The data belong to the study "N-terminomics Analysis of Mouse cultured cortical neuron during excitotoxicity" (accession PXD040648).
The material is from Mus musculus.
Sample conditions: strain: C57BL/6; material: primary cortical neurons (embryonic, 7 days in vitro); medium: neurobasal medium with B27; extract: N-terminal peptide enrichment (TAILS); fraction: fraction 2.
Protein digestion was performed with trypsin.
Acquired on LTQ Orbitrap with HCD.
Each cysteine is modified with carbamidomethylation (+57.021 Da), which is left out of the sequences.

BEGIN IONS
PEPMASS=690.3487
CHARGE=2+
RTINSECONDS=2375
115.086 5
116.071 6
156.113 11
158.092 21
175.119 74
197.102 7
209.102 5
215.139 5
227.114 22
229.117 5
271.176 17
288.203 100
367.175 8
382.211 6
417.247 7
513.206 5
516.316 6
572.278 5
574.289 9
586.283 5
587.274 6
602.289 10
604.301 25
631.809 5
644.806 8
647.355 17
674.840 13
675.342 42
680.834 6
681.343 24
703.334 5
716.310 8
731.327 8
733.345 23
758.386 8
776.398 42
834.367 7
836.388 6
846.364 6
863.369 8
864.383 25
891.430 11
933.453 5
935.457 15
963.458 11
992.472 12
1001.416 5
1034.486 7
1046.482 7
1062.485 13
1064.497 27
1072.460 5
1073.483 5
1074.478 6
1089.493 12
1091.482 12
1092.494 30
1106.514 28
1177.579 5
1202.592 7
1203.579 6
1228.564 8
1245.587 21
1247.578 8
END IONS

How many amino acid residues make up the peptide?
The peptide has 11 residues.

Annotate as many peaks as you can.
b1 116.071, y1-NH3 158.092, y1 175.119, int DI 229.117, y2-NH3 271.176, y2 288.203, b5-H2O 586.283, b5 604.301, y5 647.355, prec-H2O 2+ 681.343, b6 733.345, y6-H2O 758.386, y6 776.398, a9 1064.497, b9-H2O 1074.478, b9 1092.494

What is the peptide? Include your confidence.
(me2)-SDIYPELMDLR
Confidence: 0.85

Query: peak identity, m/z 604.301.
The ion at m/z 604.301 is b5, corresponding to the first 5 residues (SDIYP), charge 1+.

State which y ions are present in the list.
y1, y2, y5 and y6.